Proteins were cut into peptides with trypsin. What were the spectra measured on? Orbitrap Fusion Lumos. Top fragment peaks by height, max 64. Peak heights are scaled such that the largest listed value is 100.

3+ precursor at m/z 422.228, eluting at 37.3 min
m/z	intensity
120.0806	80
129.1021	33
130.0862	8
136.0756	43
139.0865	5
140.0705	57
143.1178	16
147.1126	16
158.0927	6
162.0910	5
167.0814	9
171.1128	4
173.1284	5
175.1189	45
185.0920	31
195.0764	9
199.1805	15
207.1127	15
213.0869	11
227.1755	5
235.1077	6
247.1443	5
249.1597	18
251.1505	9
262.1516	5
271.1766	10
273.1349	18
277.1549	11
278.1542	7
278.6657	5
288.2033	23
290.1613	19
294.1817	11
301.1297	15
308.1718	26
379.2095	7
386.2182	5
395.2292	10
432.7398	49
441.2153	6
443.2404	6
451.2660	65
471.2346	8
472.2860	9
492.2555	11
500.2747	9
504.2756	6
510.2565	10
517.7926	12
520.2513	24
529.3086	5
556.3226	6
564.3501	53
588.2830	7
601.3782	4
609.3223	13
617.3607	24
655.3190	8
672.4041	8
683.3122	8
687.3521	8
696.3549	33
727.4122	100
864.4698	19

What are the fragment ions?
m/z 175.1189: y1
m/z 288.2033: y2
m/z 451.2660: y3
m/z 564.3501: y4
m/z 727.4122: y5
m/z 864.4698: y6
m/z 432.7398: y6++
m/z 517.7926: y8++
m/z 158.0927: y1-NH3
m/z 271.1766: y2-NH3
m/z 213.0869: b2-H2O
m/z 520.2513: b5-H2O
m/z 683.3122: b6-H2O
m/z 143.1178: int. GL-CO
m/z 171.1128: int. GL
m/z 249.1597: int. YI-CO
m/z 251.1505: int. LH
m/z 273.1349: int. HY-CO
m/z 277.1549: int. YI
m/z 301.1297: int. HY
m/z 308.1718: int. GLH
m/z 471.2346: int. GLHY
m/z 136.0756: Imm-Y

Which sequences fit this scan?
ETGLHYIYIR
Probability correct: 99%

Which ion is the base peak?
The ion observed at m/z 727.4122 is y5. It represents the last 5 residues (YIYIR), charge 1+.

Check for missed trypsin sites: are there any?
Zero.